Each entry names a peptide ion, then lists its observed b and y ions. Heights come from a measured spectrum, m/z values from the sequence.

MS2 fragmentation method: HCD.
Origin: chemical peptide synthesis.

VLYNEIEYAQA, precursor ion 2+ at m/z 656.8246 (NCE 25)
> 213.160 → 330 "b2"
> 218.114 → 717 "y2"
> 732.393 → 467 "b6"
> 861.435 → 999 "b7"
> 1024.499 → 878 "b8"
> 1095.536 → 283 "b9"

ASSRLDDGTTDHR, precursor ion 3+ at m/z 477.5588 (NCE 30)
> 156.593 → 46 "y2++"
> 159.076 → 147 "b2"
> 175.119 → 307 "y1"
> 264.630 → 152 "y4++"
> 312.178 → 999 "y2"
> 315.154 → 30 "y5++"
> 343.664 → 147 "y6++"
> 401.178 → 26 "y7++"
> 401.688 → 29 "b8++"
> 427.205 → 242 "y3"
> 452.212 → 42 "b9++"
> 528.253 → 459 "y4"
> 593.284 → 36 "y10++"
> 629.300 → 123 "y5"
> 630.321 → 194 "b6"
> 636.800 → 263 "y11++"
> 680.316 → 575 "y12++"
> 686.322 → 131 "y6"
> 745.348 → 238 "b7"
> 801.349 → 37 "y7"
> 802.369 → 297 "b8"
> 903.417 → 45 "b9"

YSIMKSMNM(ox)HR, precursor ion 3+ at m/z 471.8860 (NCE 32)
> 175.119 → 277 "y1"
> 251.103 → 241 "b2"
> 312.178 → 132 "y2"
> 352.652 → 14 "y5++"
> 396.168 → 82 "y6++"
> 459.213 → 67 "y3"
> 460.215 → 534 "y7++"
> 495.227 → 13 "b4"
> 525.736 → 747 "y8++"
> 573.256 → 202 "y4"
> 582.278 → 280 "y9++"
> 625.794 → 676 "y10++"
> 704.297 → 195 "y5"
> 791.329 → 999 "y6"
> 919.424 → 302 "y7"
> 1050.464 → 157 "y8"